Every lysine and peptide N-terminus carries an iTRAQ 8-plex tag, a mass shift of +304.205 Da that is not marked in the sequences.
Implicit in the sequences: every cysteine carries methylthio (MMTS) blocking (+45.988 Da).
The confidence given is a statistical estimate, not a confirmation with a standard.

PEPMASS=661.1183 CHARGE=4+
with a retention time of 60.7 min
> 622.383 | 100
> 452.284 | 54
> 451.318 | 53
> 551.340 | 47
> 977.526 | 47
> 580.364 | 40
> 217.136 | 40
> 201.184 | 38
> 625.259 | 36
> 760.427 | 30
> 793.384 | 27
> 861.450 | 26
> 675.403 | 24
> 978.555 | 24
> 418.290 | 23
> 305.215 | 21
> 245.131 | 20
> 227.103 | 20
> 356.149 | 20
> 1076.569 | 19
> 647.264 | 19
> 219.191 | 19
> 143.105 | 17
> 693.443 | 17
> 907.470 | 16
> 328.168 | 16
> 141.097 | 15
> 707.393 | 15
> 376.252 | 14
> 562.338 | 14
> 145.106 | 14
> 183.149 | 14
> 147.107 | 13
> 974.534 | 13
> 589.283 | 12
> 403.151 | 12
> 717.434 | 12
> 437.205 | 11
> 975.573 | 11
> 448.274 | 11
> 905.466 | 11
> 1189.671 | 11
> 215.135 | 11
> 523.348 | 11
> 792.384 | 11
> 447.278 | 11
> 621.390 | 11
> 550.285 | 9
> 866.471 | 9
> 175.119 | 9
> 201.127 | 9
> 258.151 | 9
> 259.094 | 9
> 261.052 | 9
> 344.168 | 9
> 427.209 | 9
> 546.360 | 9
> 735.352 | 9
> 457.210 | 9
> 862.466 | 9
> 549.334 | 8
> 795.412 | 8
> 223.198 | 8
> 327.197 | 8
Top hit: FVAPEEVLPFTEGDILEK
P(correct): 90%
PTMs: only the fixed ones | Share of listed intensity explained: 34% | Bonds covered: 8 of 17 | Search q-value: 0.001 | From protein: Translation initiation factor eIF2B subunit beta (EIF2B2, P49770) | Location: 288-305 | Neutral mass: 2640.444 Da | Order taken from the database: P4-E6, V7-L8, P9-I15
Labelled peaks: 622.38: b3, 452.28: b1, 451.32: y1, 551.34: b2, 977.53: b6, 580.36: y2, 305.22: cleaved tag, 647.26: internal-PFTEGD, 693.44: y3, 1189.67: b8, 523.35: a2

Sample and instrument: Organism: Homo sapiens. The sample: strain: Calu-3; material: cells. The proteins had been digested by trypsin. MS used: TripleTOF 5600.